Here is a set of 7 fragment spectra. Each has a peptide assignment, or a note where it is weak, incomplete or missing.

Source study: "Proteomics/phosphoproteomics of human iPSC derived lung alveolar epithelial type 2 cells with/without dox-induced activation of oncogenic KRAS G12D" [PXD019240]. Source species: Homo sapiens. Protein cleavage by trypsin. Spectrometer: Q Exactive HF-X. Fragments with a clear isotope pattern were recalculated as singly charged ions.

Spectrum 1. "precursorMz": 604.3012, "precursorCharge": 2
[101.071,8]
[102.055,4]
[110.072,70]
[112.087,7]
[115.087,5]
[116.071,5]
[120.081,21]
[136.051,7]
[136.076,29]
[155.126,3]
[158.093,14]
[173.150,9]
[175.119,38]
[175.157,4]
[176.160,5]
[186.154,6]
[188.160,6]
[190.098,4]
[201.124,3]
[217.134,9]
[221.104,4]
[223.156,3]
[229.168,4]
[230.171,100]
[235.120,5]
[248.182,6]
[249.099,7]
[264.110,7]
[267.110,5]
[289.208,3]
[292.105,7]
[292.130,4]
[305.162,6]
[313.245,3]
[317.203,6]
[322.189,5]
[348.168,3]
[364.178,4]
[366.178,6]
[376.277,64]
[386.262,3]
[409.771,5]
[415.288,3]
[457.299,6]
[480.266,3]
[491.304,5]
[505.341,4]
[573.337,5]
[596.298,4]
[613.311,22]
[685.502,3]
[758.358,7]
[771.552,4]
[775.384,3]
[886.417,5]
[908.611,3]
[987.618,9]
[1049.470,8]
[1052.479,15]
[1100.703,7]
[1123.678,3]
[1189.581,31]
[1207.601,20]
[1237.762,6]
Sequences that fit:
1) (tmt)-SYDYQFR, probability 99%
Modifications: a TMT 6/10/11-plex tag on the N-terminus | Calculated mass: 1206.5872 Da | Share of listed intensity explained: 43% | Measured neutral mass: 1206.588 Da | Order not fixed by the main ion series: none
Ions assigned: 101.071 immonium Q, 112.087 immonium R-NH3, 120.081 immonium F, 136.076 immonium Y, 158.093 y1-NH3+, 175.119 y1+, 230.171 cleaved tag, 289.208 a1+, 305.162 y2-NH3+, 317.203 b1+, 322.189 y2+, 480.266 b2+, 613.311 y4+, 758.358 b4+, 886.417 b5+, 1207.601 precursor+

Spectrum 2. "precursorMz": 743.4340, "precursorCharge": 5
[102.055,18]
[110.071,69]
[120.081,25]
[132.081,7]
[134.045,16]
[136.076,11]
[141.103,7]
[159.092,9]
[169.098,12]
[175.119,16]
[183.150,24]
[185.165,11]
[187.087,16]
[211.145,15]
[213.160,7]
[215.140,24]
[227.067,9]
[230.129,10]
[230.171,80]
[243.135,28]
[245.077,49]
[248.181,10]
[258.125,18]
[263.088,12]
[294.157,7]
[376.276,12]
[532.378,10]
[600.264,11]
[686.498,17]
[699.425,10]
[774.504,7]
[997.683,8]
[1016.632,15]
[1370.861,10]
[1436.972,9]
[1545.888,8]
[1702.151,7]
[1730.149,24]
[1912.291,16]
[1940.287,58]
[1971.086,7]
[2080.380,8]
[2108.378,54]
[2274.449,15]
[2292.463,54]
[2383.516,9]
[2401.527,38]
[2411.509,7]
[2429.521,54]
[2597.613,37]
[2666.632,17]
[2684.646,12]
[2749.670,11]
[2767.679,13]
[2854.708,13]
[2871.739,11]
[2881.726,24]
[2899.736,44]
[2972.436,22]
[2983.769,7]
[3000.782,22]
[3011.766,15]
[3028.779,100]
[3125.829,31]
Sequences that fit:
1) (tmt)-VK(tmt)PTLIAVRPPVPLPAPSHPASTNEPIVLED, probability 99%
Modifications: a TMT 6/10/11-plex tag on the N-terminus and a TMT 6/10/11-plex tag on K2 | Calculated mass: 3712.1333 Da | Share of listed intensity explained: 79% | Measured neutral mass: 3712.134 Da | Order not fixed by the main ion series: V1-K2, P3-L5, I6-R9, P10-V12, P13-L14, P15-A16, P17-S18, P20-A21, T23-N24, I27-L29
Ions assigned: 102.055 immonium E, 110.071 immonium H, 134.045 y1+, 141.103 internal-PA-CO, 169.098 internal-PA, 183.150 internal-PL-CO, 185.165 internal-IV-CO, 211.145 internal-PL, 213.160 internal-IV, 215.140 internal-TL, 230.171 cleaved tag, 243.135 internal-LE, 245.077 y2-H2O+, 263.088 y2+, 600.264 internal-PASTNE, 686.498 b2+, 997.683 b5+, 1436.972 b9+, 1702.151 a12+, 1730.149 b12+, 1912.291 a14+, 1940.287 b14+, 2080.380 a16+, 2108.378 b16+, 2274.449 b18-H2O+, 2292.463 b18+, 2401.527 a19+, 2411.509 b19-H2O+, 2429.521 b19+, 2597.613 b21+, 2666.632 b22-H2O+, 2684.646 b22+, 2767.679 b23-H2O+, 2871.739 a24+, 2881.726 b24-H2O+, 2899.736 b24+, 3000.782 a25+, 3011.766 b25-NH3+, 3028.779 b25+, 3125.829 b26+

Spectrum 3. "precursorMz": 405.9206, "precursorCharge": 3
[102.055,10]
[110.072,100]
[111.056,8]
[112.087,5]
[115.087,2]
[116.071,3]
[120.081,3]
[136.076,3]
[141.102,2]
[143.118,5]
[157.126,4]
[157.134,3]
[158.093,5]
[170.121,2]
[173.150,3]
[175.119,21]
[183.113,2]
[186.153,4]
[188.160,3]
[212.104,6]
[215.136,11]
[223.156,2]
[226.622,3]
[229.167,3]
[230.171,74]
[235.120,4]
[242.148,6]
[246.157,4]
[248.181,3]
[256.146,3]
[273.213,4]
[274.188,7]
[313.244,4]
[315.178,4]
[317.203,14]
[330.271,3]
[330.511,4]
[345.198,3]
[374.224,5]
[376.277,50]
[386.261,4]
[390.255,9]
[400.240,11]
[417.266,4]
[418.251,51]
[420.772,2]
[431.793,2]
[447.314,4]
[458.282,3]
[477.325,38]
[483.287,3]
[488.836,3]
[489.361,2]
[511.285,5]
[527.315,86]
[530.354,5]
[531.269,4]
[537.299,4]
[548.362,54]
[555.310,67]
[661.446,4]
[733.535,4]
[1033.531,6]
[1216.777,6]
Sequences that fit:
1) (tmt)-STHIATK(tmt), probability 99%
Modifications: a TMT 6/10/11-plex tag on the N-terminus and a TMT 6/10/11-plex tag on K7 | Calculated mass: 1214.7389 Da | Share of listed intensity explained: 71% | Measured neutral mass: 1214.740 Da | Order not fixed by the main ion series: none
Ions assigned: 110.072 immonium H, 230.171 cleaved tag, 317.203 b1+, 376.277 y1+, 390.255 a2+, 418.251 b2+, 477.325 y2+, 527.315 a3+, 530.354 y3-H2O+, 537.299 b3-H2O+, 548.362 y3+, 555.310 b3+, 661.446 y4+

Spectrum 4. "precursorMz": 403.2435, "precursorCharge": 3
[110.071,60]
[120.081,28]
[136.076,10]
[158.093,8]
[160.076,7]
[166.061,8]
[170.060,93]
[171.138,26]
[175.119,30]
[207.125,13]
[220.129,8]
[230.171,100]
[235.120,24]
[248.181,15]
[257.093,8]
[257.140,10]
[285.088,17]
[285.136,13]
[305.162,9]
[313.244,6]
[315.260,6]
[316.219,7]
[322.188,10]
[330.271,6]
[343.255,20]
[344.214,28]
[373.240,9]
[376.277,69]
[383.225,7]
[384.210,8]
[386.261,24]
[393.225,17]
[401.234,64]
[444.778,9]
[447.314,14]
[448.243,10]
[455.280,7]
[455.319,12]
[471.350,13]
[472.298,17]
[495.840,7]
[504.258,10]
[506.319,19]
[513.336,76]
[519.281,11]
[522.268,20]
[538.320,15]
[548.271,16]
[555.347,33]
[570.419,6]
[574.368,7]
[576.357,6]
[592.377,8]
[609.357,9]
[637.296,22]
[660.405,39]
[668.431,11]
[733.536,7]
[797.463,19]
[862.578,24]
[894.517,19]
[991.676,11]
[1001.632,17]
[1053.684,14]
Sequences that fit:
1) (tmt)-M(ox)AALEAK(tmt), probability 50%
2) (tmt)-MSAELAK(tmt), probability 40%
Measured neutral mass: 1206.709 Da
Ions assigned for the leading candidate: 230.171 cleaved tag, 376.277 y1+, 447.314 y2+, 448.243 b2+, 455.280 b3-CH4SO+, 519.281 b3+, 576.357 y3+

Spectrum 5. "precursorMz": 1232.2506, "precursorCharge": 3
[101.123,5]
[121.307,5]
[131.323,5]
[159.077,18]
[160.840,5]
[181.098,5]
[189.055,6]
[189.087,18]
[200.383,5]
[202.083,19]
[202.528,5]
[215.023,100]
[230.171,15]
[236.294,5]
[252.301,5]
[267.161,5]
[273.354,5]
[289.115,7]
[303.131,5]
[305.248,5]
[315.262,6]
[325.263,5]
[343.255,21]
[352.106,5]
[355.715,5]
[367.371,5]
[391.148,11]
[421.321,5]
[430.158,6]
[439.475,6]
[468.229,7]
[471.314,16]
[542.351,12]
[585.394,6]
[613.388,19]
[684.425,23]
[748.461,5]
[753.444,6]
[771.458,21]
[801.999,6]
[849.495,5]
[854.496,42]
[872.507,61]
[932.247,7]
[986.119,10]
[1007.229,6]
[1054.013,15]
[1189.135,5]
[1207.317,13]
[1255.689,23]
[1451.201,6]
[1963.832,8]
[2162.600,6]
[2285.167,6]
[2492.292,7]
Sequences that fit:
1) (tmt)-IQAAASTPTNATAASDANTGDRGQTNNAASASASNST, probability 60%
Measured neutral mass: 3693.730 Da
Ions assigned: 159.077 internal-AS, 189.087 y2-H2O+, 202.083 internal-SN, 230.171 cleaved tag, 289.115 internal-SNS, 303.131 y3-H2O+, 315.262 a1+, 343.255 b1+, 391.148 y4-NH3+, 471.314 b2+, 542.351 b3+, 585.394 a4+, 613.388 b4+, 684.425 b5+, 753.444 b6-H2O+, 771.458 b6+, 854.496 b7-H2O+, 872.507 b7+, 1255.689 b11+

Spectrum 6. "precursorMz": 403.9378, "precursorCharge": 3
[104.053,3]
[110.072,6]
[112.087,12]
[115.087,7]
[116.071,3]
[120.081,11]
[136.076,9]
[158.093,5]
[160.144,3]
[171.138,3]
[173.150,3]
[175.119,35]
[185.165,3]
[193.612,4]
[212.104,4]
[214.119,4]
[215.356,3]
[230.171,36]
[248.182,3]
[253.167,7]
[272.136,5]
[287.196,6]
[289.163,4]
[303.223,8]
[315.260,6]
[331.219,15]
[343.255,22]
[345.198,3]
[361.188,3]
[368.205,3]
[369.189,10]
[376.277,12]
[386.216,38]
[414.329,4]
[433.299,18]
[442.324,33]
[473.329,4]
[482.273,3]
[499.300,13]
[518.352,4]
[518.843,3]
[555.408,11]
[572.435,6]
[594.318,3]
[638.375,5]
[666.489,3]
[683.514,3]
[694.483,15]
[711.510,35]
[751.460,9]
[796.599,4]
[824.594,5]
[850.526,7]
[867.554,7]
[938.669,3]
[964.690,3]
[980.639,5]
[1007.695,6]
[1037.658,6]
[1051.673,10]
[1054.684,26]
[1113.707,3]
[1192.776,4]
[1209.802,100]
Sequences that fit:
1) (tmt)-LVLRIPNR, probability 99%
Modifications: a TMT 6/10/11-plex tag on the N-terminus | Calculated mass: 1208.7920 Da | Share of listed intensity explained: 67% | Measured neutral mass: 1208.792 Da | Order not fixed by the main ion series: none
Ions assigned: 112.087 immonium R-NH3, 158.093 y1-NH3+, 175.119 y1+, 193.612 y3++, 212.104 internal-PN, 230.171 cleaved tag, 272.136 y2-NH3+, 289.163 y2+, 315.260 a1+, 343.255 b1+, 368.205 y3-H2O+, 369.189 y3-NH3+, 386.216 y3+, 414.329 a2+, 442.324 b2+, 482.273 y4-NH3+, 499.300 y4+, 518.352 b7++, 555.408 b3+, 638.375 y5-NH3+, 683.514 a4+, 694.483 b4-NH3+, 711.510 b4+, 751.460 y6-NH3+, 796.599 a5+, 824.594 b5+, 850.526 y7-NH3+, 867.554 y7+, 1209.802 precursor+

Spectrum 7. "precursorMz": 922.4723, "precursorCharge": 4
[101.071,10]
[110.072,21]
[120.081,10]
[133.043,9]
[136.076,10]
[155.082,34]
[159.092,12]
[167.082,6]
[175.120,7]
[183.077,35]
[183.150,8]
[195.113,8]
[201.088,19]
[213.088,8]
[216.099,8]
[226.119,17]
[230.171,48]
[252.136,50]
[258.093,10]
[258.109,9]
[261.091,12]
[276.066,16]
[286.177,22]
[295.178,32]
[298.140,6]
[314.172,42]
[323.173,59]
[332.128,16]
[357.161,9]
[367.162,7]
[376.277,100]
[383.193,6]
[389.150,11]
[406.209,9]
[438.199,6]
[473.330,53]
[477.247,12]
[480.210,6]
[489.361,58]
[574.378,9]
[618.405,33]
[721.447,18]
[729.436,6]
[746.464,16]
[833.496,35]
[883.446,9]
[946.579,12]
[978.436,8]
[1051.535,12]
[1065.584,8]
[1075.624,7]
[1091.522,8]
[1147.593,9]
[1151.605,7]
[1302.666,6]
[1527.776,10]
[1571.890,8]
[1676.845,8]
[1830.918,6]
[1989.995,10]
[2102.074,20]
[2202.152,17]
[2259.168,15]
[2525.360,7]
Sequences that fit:
1) (ac)-SALC(cam)DPPGAPGPPGPAPATHGPAPLSAQELSQEIK(tmt), probability 90%
Modifications: acetylation on the N-terminus, carbamidomethylation on C4 and a TMT 6/10/11-plex tag on K35 | Calculated mass: 3685.8613 Da | Share of listed intensity explained: 58% | Measured neutral mass: 3685.860 Da | Order not fixed by the main ion series: S1-A2, C4-P12, P13-A23, P24-Q28
Ions assigned: 101.071 immonium Q, 110.072 immonium H, 133.043 immonium C(cam), 183.077 b2-H2O+, 201.088 b2+, 226.119 internal-PGA, 230.171 cleaved tag, 252.136 internal-PPG, 286.177 a3+, 314.172 b3+, 323.173 internal-PPGA, 367.162 internal-DPPG, 376.277 y1+, 389.150 internal-LC(cam)D, 406.209 internal-PGPPG, 477.247 internal-PPGAPG, 489.361 y2+, 618.405 y3+, 729.436 y4-NH3+, 746.464 y4+, 833.496 y5+, 946.579 y6+, 1075.624 y7+, 1571.890 y12+, 2525.360 y23+